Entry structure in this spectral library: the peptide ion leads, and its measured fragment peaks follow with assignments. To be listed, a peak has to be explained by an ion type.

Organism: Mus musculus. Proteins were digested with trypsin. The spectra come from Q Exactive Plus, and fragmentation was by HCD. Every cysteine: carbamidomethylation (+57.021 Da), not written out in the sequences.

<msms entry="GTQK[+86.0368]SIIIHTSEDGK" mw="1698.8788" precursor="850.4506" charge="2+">
<mass_to_charge>101.071 110.071 129.103 141.066 147.113 159.076 173.128 186.125 201.124 204.135 239.115 251.151 269.125 287.137 302.172 314.209 319.162 343.199 352.200 397.245 415.258 448.208 483.259 501.268 535.237 570.294 588.300 636.286 755.330 762.414 762.902 773.344 868.425 886.430 981.503 999.514 1064.612 1094.588 1112.599 1181.617 1199.631 1413.771</mass_to_charge>
<relInt>43 21 19 39 12 9 7 7 9 50 14 10 44 11 10 11 27 14 9 8 9 8 11 20 41 12 10 60 30 9 16 100 16 62 11 59 8 8 35 17 74 20</relInt>
<annotation>"Imm-Q" "Imm-H" "y1-H2O" "b2-H2O" "y1" "b2" "internal SI-CO" "y2-H2O" "internal SI" "y2" "internal HT" "internal IH" "b3-H2O" "b3" "internal K[+86.0368]S" "internal SII" "y3" "internal QK[+86.0368]" "internal IHT" "internal K[+86.0368]SI-H2O" "internal K[+86.0368]SI" "y4" "b4-H2O" "b4" "y5" "b5-H2O" "b5" "y6" "y7-H2O" "y13-H2O++" "y13-NH3++" "y7" "y8-H2O" "y8" "y9-H2O" "y9" "b9" "y10-H2O" "y10" "y11-H2O" "y11" "y12"</annotation>
</msms>
Estimated probability: 90%